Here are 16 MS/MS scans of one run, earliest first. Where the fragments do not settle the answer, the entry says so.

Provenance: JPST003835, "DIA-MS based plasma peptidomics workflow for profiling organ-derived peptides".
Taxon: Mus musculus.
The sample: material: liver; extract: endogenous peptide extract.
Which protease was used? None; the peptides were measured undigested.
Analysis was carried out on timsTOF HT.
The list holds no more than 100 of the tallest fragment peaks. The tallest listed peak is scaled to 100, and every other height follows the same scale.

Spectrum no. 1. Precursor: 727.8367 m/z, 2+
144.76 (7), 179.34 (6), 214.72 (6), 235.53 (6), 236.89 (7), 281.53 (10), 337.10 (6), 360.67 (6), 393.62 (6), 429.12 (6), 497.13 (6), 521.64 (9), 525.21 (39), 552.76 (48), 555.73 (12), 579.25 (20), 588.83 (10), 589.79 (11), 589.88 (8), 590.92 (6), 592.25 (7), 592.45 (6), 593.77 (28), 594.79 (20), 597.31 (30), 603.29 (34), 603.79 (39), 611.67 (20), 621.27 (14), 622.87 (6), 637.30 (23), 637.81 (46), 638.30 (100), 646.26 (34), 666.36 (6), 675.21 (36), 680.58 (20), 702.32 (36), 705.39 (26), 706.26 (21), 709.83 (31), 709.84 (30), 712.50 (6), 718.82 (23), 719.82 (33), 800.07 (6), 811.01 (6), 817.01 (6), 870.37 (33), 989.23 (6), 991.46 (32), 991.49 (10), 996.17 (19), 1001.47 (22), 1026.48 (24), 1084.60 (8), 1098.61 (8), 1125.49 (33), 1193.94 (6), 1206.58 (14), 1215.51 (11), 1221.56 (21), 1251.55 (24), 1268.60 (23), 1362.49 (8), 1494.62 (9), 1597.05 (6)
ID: none found

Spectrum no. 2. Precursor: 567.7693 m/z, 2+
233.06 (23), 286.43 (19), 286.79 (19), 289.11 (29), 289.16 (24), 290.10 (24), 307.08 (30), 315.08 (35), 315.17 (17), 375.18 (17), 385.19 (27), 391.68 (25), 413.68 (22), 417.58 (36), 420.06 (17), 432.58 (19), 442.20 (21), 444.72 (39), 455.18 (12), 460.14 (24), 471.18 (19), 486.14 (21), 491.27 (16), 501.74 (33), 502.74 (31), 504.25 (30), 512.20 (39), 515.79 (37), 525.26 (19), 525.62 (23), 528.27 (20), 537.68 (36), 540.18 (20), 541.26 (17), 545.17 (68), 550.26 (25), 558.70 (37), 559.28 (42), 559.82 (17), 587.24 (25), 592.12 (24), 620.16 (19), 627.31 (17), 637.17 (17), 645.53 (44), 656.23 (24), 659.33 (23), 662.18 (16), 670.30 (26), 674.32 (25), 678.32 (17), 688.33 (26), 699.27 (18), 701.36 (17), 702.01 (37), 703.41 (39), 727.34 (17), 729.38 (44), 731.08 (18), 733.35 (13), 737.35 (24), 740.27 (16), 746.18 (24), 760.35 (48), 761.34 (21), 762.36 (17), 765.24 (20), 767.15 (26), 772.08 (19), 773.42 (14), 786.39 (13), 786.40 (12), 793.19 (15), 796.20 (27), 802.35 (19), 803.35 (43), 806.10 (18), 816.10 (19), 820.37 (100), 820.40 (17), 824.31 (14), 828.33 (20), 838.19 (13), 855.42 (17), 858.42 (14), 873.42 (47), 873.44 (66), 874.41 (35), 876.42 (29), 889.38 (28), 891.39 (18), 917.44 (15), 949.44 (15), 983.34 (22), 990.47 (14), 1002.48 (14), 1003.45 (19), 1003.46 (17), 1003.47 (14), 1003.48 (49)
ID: SGGLSKDDIEN
Probability: 90%
Molecular formula: C45H75N13O21 | Source protein: Stress-70 protein, mitochondrial (Hspa9, P38647)
Annotation: 315.17 b4+, 375.18 y3+, 501.74 b10++, 587.24 y5-H2O+, 627.31 b7-H2O+, 733.35 y6+, 760.35 b8+, 802.35 y7-H2O+, 803.35 y7-NH3+, 820.37 y7+, 855.42 b9-H2O+, 873.44 b9+, 990.47 y9+, 1002.48 b10+

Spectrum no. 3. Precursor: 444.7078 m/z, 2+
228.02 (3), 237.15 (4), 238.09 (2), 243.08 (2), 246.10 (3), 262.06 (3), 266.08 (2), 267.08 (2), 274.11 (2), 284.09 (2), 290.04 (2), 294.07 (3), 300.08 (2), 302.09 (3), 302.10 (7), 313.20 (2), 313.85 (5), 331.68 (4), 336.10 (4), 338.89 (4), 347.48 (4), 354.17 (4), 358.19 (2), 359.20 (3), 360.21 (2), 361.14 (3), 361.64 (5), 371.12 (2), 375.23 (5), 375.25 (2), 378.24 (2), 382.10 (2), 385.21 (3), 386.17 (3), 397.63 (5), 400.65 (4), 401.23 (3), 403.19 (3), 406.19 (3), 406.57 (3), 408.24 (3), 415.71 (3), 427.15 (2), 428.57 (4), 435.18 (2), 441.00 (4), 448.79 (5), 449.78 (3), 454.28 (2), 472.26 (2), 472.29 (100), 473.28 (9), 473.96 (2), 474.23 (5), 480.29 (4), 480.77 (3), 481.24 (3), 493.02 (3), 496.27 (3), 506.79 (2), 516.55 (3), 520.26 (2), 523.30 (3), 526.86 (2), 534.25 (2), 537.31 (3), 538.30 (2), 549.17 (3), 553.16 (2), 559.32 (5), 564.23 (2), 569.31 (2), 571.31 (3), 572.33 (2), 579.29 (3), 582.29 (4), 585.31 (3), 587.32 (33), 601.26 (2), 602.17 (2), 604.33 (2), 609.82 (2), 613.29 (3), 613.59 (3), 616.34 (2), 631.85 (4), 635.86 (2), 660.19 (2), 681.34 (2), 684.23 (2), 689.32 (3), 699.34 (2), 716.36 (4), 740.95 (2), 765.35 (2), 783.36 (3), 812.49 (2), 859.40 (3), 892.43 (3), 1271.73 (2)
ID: DGEDPSRL
Probability: 90%
Molecular formula: C35H57N11O16 | Source protein: 5-aminolevulinate synthase, non-specific, mitochondrial (Alas1, Q8VC19)
Annotation: 274.11 a3+, 284.09 b3-H2O+, 302.10 b3+, 375.23 y3+, 454.28 y4-H2O+, 472.29 y4+, 569.31 y5-H2O+, 587.32 y5+, 716.36 y6+

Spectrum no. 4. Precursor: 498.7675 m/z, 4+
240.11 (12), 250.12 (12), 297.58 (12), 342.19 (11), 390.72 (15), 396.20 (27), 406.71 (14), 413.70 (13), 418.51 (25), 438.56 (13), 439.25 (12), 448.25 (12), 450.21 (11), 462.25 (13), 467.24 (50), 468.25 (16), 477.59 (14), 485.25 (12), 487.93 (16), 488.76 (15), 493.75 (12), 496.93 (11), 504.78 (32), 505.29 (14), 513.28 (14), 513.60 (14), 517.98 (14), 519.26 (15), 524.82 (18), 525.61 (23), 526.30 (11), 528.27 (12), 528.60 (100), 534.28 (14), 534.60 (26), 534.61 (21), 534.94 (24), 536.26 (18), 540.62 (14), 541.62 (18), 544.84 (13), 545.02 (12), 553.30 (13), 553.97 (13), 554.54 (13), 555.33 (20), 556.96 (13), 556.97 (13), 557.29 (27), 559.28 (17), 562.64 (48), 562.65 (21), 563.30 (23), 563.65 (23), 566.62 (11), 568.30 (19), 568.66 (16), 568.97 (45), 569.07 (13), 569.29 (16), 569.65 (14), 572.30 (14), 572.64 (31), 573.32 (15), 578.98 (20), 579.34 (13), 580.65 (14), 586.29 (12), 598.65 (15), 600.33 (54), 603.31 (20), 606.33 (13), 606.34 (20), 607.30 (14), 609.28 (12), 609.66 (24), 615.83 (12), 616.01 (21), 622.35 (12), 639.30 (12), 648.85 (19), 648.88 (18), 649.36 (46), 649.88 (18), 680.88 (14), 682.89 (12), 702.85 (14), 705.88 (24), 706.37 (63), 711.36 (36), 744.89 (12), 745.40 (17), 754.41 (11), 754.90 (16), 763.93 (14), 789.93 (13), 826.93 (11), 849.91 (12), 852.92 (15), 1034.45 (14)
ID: EQRAPNGQRPVDRNLLE
Probability: 90%
Molecular formula: C82H138N30O28 | Source protein: Lysophosphatidic acid phosphatase type 6 (Acp6, Q8BP40)
Annotation: 396.20 b3-H2O+, 467.24 b4-H2O+, 485.25 b4+, 519.26 b9++, 559.28 b10-NH3++, 578.98 y15+++, 648.85 y11++, 705.88 y12++, 745.40 y13-H2O++, 754.41 y13++, 789.93 y14++

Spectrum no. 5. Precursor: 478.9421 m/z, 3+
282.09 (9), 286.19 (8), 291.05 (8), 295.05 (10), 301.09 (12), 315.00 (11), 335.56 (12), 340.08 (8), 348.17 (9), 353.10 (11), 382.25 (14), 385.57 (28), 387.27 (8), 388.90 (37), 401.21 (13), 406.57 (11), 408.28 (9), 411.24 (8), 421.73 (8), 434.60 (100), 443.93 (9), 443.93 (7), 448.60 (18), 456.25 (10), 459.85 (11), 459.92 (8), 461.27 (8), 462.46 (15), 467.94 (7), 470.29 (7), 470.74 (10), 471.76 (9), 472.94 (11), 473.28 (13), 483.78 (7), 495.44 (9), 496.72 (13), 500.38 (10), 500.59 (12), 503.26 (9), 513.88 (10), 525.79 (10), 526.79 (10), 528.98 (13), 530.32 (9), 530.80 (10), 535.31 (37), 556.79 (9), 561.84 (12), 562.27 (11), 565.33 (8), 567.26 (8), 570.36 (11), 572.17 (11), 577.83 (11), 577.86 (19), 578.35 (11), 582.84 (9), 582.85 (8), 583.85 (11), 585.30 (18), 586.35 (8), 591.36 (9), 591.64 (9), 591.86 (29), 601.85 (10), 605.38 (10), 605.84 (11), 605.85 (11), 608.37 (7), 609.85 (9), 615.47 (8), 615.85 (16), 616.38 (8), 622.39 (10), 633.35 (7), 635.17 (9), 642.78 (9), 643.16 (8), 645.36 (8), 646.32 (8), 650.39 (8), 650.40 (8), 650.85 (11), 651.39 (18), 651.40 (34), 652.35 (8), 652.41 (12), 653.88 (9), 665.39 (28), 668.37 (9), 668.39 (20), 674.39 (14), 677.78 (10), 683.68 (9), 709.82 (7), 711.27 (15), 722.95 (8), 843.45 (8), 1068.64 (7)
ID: VAREESLRKLFS
Probability: 90%
Molecular formula: C63H107N19O19 | Source protein: Mitochondrial dicarboxylate carrier (Slc25a10, Q9QZD8)
Annotation: 382.25 y6++, 456.25 b4+, 472.94 precursor-H2O+++, 473.28 precursor-H2O+++ M+1, 526.79 b9-NH3++, 535.31 b9++, 582.85 b10-H2O++, 585.30 b5+, 591.86 b10++, 650.40 y5+, 665.39 b11++, 668.37 y11++

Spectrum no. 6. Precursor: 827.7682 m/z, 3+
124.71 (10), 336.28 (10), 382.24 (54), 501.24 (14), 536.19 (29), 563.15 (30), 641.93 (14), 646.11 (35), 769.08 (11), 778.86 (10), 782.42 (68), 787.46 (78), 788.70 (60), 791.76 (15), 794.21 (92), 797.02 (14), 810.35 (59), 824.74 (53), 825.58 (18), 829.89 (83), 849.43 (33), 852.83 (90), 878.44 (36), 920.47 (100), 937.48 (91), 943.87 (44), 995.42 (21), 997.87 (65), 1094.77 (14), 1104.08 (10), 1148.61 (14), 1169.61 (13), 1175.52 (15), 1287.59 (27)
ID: no confident match

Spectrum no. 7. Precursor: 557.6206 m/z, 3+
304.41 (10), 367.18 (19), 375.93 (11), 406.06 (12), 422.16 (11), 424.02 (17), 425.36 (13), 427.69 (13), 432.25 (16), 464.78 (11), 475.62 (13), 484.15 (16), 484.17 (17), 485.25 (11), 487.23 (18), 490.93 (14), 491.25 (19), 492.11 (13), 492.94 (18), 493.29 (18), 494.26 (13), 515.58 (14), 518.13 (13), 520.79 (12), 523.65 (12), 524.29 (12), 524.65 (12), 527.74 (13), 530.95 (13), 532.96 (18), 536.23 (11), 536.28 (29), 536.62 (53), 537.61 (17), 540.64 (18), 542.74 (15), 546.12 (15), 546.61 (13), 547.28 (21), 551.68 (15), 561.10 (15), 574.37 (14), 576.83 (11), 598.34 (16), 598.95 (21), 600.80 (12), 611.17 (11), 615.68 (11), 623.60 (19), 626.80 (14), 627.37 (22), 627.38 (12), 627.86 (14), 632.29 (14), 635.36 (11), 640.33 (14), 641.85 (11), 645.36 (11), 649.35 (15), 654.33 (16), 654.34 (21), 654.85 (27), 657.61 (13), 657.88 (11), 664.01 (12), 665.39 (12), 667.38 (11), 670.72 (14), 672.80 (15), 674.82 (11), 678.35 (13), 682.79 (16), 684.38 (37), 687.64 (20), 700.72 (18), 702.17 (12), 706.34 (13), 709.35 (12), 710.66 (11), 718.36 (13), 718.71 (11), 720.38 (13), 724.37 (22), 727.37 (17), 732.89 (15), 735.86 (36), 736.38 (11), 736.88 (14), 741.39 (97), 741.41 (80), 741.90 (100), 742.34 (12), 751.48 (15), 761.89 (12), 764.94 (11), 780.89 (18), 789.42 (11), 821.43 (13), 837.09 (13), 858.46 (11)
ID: TVYHMIHGNPFNLK
Probability: 35%
Also possible: another sequence or form, probability 65%
Annotation: 632.29 b5+, 654.33 y11++, 706.34 b12++, 727.37 b6-H2O+, 735.86 y12++, 789.42 y7+

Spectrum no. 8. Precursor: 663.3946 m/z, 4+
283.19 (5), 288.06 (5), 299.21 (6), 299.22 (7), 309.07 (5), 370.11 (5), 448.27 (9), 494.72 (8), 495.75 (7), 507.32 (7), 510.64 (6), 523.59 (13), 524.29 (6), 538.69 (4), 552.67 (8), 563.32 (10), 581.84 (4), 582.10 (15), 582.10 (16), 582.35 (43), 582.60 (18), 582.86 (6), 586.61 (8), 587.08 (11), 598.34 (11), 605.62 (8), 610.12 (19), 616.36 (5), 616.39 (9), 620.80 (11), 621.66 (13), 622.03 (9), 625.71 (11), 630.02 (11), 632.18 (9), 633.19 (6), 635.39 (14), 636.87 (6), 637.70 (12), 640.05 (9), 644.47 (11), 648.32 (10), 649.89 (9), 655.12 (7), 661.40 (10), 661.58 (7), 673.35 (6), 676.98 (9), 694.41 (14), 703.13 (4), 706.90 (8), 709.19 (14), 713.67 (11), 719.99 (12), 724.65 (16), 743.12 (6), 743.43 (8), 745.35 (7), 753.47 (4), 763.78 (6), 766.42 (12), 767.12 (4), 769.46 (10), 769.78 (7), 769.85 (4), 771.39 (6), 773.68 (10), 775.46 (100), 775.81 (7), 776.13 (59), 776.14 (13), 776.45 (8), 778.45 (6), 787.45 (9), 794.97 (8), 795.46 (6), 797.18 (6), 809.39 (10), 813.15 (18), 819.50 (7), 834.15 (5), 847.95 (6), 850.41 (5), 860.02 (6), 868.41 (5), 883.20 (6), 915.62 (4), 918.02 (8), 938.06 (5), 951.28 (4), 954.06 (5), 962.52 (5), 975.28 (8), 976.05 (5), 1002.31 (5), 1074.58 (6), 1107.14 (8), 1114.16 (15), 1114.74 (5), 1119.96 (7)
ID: no peptide assigned

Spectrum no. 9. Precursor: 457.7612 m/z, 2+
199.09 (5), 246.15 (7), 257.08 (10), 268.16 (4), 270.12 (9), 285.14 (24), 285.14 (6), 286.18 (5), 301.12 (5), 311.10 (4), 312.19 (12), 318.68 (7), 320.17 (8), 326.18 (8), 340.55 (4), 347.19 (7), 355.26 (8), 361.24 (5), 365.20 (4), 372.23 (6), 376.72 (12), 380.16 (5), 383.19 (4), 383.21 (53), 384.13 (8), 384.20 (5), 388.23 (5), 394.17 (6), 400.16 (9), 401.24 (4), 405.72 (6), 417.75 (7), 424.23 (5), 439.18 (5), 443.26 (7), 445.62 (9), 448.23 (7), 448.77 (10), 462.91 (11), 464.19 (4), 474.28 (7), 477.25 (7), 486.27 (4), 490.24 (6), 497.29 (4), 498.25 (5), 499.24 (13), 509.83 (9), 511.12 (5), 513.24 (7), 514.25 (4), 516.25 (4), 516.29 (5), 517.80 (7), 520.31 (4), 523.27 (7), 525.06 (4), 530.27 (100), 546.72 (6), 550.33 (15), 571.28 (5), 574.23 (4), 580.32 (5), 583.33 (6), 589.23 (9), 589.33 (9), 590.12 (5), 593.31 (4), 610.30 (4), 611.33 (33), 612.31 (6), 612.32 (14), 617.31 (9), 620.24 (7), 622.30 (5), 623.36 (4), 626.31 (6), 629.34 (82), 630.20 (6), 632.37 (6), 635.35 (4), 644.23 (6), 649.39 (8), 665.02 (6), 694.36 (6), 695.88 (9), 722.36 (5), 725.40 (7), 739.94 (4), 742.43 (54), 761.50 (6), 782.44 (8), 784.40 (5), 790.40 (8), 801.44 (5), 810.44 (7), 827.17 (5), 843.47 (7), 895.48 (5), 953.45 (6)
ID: ATLVFHNL
Probability: 98%
Molecular formula: C43H67N11O11 | Source protein: Signal transducer and activator of transcription 3 (Stat3, P42227)
Annotation: 246.15 y2+, 268.16 b3-H2O+, 286.18 b3+, 326.18 b6-H2O++, 365.20 y3-H2O+, 383.21 y3+, 497.29 LVFH internal, 498.25 VFHN internal, 513.24 y4-NH3+, 530.27 y4+, 612.32 y5-NH3+, 629.34 y5+, 725.40 y6-NH3+, 742.43 y6+, 843.47 y7+

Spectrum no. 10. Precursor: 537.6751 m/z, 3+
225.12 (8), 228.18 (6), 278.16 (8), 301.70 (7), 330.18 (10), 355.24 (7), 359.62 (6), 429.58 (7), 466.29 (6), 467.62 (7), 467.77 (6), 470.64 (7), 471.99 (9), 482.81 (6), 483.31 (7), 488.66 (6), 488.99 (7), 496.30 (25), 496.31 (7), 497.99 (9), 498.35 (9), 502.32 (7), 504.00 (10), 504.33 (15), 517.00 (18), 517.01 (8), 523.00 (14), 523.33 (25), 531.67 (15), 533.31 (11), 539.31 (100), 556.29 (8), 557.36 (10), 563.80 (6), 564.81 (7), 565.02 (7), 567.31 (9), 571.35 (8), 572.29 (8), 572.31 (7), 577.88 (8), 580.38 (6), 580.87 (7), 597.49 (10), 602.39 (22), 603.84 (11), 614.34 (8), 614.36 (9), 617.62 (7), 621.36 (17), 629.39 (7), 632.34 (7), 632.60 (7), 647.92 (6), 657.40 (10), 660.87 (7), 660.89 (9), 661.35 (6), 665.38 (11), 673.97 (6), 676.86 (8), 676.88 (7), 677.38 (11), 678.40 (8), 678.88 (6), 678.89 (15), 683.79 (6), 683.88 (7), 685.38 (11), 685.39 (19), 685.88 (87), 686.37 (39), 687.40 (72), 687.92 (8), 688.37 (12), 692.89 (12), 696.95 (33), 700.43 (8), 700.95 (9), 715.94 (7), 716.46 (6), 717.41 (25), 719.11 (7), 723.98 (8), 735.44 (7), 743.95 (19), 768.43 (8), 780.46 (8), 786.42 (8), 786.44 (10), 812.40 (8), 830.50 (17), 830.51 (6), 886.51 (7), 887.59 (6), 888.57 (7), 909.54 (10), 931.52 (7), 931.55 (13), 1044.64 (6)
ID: KGRKPTLILRTQLS
Probability: 75%
Also possible: another sequence or form, probability 25%
Annotation: 504.33 b9++, 531.67 precursor-H2O+++, 571.35 y10++, 696.95 b12++, 717.41 y6+, 830.51 y7+, 1044.64 y9+

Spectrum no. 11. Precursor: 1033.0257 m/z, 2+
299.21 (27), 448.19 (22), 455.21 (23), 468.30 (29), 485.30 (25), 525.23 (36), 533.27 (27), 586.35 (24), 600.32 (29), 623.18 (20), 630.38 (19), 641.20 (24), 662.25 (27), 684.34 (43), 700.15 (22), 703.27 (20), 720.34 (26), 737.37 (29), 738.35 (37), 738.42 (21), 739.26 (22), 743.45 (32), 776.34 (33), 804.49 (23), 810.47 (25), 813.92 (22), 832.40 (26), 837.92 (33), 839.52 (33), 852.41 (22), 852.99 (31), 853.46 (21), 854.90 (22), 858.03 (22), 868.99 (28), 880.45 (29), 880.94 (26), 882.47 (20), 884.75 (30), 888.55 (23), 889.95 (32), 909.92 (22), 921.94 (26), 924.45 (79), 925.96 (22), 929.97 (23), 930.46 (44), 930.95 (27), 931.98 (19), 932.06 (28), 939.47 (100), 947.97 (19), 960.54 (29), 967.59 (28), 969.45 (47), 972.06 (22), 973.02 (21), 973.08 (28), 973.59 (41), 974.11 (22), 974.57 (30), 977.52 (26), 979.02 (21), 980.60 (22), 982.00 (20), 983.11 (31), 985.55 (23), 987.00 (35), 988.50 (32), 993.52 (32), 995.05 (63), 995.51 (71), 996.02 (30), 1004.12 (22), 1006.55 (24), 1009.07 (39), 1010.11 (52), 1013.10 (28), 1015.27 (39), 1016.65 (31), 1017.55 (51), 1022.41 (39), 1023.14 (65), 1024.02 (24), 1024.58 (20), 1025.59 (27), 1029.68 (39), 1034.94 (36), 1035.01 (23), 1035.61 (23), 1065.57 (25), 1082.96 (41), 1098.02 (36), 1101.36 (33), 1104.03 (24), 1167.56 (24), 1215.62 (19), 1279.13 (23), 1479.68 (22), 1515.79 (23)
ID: GIKSVTELNGDTITNTMTLG
Probability: 40%
Also possible: another sequence or form, probability 60%
Annotation: 299.21 b3+, 485.30 b5+, 586.35 b6+, 810.47 b8-H2O+, 813.92 b16-H2O++, 929.97 b18-H2O++, 930.46 b18-NH3++, 939.47 y18-NH3++, 947.97 y18++, 987.00 b19-NH3++, 995.51 b19++, 996.02 y19-NH3++, 1024.02 precursor-H2O++, 1215.62 b12+, 1479.68 y14+

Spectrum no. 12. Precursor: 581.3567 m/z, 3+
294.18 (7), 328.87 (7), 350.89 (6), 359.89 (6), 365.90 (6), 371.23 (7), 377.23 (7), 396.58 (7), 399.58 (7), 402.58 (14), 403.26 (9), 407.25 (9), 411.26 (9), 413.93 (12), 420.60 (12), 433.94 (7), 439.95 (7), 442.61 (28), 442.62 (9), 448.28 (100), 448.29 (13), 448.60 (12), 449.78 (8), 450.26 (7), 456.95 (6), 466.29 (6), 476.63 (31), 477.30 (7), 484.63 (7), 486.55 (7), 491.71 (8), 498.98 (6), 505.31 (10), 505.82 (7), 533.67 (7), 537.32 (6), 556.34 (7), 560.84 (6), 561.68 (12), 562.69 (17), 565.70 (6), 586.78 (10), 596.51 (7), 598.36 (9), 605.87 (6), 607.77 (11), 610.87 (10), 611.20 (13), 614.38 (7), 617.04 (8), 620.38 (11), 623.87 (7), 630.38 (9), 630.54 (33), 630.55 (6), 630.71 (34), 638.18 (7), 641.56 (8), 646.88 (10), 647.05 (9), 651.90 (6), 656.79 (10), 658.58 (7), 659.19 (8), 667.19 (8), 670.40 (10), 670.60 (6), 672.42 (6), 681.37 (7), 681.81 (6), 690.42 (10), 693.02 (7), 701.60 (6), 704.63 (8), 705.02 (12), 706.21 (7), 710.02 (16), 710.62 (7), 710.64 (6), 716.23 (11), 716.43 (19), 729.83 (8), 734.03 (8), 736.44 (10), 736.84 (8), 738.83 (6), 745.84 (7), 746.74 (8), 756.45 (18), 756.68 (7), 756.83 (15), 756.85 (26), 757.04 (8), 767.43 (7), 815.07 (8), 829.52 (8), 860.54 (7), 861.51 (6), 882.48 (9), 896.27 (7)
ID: no confident match

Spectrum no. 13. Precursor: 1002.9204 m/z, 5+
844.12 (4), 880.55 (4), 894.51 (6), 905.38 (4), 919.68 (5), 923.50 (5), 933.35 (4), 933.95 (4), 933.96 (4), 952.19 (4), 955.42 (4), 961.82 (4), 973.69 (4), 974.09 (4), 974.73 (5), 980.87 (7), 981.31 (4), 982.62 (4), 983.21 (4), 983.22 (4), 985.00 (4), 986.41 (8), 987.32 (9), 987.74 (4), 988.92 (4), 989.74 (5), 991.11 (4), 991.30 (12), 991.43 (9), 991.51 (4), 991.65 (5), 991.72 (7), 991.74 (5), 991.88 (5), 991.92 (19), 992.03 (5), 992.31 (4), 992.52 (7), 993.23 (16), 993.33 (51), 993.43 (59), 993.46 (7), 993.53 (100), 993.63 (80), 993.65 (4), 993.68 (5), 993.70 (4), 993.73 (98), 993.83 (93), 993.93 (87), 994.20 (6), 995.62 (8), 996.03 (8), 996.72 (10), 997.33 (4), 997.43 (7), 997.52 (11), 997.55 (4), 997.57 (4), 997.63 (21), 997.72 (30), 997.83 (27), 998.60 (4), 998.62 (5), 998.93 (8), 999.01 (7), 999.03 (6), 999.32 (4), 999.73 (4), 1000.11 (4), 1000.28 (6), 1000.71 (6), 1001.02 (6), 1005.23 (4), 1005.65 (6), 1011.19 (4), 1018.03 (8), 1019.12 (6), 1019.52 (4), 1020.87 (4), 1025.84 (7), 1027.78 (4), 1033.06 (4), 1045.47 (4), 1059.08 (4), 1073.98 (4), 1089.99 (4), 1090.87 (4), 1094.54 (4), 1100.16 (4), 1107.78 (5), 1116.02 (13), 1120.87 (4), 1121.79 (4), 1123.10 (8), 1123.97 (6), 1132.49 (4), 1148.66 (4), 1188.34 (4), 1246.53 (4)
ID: none found

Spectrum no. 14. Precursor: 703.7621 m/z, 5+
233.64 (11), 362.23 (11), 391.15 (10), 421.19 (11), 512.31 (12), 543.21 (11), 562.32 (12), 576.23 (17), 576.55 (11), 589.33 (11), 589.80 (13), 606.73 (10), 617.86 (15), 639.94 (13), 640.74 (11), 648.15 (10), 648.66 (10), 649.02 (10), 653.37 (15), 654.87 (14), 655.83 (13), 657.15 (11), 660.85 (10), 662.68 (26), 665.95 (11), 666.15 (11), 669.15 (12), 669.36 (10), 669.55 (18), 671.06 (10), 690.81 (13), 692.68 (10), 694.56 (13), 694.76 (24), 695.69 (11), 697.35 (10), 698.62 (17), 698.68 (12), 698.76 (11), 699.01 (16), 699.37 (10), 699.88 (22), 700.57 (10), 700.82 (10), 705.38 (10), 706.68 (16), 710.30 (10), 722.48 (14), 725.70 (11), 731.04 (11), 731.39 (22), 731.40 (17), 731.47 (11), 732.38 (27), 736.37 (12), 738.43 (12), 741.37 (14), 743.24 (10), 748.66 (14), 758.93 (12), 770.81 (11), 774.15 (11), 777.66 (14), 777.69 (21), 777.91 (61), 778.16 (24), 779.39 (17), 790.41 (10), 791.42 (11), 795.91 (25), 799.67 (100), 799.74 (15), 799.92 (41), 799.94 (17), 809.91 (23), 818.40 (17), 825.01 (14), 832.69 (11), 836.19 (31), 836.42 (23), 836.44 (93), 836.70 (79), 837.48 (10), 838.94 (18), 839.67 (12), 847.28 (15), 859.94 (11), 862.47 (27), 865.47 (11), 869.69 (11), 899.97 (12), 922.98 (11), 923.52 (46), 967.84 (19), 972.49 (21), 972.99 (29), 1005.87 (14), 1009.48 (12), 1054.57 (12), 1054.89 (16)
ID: no confident match

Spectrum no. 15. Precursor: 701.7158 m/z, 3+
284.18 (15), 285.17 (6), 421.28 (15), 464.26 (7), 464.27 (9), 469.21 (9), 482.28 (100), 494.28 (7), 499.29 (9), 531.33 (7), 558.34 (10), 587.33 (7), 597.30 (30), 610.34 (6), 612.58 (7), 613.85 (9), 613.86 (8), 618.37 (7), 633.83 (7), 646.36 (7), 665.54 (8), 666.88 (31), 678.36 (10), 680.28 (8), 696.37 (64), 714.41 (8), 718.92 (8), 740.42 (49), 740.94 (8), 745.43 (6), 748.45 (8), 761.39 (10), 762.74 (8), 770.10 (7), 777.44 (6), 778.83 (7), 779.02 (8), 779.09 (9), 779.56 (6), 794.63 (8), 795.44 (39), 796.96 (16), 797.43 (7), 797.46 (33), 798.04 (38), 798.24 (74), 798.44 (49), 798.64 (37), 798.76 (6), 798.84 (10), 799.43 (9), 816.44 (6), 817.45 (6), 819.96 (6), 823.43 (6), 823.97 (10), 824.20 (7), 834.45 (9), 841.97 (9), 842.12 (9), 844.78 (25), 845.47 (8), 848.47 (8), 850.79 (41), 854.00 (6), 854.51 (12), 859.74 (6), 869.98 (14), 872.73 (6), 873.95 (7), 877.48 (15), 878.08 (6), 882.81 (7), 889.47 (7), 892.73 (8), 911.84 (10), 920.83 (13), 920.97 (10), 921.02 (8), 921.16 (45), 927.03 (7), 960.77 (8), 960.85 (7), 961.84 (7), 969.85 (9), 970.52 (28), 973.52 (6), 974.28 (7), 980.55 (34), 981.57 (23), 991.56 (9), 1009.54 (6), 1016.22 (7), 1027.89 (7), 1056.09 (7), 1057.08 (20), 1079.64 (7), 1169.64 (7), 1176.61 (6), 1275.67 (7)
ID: none found

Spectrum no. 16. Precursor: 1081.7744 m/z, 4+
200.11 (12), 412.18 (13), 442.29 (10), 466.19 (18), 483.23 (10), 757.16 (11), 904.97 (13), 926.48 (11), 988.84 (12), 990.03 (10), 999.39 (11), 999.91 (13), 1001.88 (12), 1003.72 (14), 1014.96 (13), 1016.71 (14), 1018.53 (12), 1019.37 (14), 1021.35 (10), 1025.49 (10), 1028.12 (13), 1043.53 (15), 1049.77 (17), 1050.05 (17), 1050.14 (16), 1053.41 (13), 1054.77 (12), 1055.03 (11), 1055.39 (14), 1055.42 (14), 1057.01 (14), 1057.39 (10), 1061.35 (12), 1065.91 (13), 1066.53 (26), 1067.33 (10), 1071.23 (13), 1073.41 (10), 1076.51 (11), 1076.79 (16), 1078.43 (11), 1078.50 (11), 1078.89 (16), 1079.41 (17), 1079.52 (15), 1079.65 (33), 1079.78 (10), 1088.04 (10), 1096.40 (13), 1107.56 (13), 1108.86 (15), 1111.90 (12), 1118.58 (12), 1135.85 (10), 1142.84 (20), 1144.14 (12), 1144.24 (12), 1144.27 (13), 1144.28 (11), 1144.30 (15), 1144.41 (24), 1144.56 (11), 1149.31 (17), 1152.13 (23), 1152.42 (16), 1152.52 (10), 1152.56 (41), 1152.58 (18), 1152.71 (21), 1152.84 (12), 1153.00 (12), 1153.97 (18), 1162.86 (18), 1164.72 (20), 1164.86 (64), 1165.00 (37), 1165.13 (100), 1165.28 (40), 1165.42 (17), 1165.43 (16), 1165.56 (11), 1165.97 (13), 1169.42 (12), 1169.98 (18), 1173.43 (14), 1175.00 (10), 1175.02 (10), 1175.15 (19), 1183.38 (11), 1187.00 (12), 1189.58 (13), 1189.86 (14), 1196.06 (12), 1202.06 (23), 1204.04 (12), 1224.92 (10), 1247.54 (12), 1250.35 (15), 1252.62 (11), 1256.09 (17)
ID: unidentified